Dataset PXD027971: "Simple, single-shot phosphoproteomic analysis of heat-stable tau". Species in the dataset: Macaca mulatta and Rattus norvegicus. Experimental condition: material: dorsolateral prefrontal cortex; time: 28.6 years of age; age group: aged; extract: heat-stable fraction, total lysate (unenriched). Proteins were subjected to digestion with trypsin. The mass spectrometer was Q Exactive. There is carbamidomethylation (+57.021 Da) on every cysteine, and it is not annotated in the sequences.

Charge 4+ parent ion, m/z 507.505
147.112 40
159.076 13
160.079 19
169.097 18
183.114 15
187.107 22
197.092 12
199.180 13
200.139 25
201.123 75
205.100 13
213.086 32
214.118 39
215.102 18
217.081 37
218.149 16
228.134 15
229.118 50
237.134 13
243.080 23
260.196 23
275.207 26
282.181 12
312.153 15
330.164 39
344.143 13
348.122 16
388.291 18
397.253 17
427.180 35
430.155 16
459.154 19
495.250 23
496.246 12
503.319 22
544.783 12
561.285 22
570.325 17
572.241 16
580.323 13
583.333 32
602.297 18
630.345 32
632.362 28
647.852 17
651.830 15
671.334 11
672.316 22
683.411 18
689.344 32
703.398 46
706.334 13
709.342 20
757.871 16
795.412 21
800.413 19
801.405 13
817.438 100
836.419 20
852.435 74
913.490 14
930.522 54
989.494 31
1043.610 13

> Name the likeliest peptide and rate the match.
VNIDAPDVDVHGPDWHLK (confidence 99%)

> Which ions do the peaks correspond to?
147.112 y1
260.196 y2
397.253 y3
583.333 y4
795.412 y6
852.435 y7
989.494 y8
495.250 y8 2+
544.783 y9 2+
602.297 y10 2+
651.830 y11 2+
709.342 y12 2+
757.871 y13 2+
214.118 b2
197.092 b2-NH3
312.153 internal PDV
427.180 internal PDVD

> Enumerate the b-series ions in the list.
b2.

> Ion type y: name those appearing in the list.
y1, y2, y3, y4, y6, y7, y8, y9, y10, y11, y12 and y13.

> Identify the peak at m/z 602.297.
m/z 602.297 is due to y10 2+, that is, the last 10 residues (DVHGPDWHLK), charge 2+.